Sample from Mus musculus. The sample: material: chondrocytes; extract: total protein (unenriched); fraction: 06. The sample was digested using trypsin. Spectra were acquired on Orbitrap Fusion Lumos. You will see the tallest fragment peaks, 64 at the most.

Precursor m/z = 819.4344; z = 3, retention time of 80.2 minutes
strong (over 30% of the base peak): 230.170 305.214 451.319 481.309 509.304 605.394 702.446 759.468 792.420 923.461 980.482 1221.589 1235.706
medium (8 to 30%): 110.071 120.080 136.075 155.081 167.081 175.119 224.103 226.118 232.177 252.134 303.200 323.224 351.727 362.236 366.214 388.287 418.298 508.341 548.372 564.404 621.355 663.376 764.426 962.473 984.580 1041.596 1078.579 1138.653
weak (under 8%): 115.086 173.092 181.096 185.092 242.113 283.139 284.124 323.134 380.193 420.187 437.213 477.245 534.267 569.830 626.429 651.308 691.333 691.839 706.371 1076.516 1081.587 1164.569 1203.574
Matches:
#1 [+304.2071]-GFPGEMGPSGPPGPQGPPGK[+304.2071] (secure)
Elemental formula: C98[13C]14H172N24[15N]4O31S
Theoretical neutral mass: 2455.2815 Da
Bond coverage: 16 of 19
Source protein: Collagen alpha-1(X) chain (Col10a1, Q05306)
Position in protein: 238-257
Measured neutral mass: 2455.281 Da
Labelled peaks:
b2+: 509.304
b5+: 792.420
y3+: 605.394
y4+: 702.446
y5+: 759.468
y1+: 451.319
b7+: 980.482
intact tag: 305.214
b6+: 923.461
y10+: 1235.706
a2+: 481.309
b10+: 1221.589
b1+: 362.236
y2+: 508.341
y9+: 1138.653
y4++: 351.727
int. GPS-H2O: 224.103
a5+: 764.426
int. PG: 155.081
b4+: 663.376
y7+: 984.580
y8+: 1041.596
y3++: 303.200
int. GPP: 252.134
int. PS-H2O: 167.081
b7-H2O+: 962.473
int. PQ: 226.118
F immonium: 120.080
int. PGE: 284.124
b10-H2O+: 1203.574
int. PPGPQ: 477.245
int. PGPQG: 437.213
y9++: 569.830
int. GPQ: 283.139
int. GPS: 242.113
int. PS: 185.092
b9+: 1164.569
int. PPGPQG: 534.267
int. PGPQ: 380.193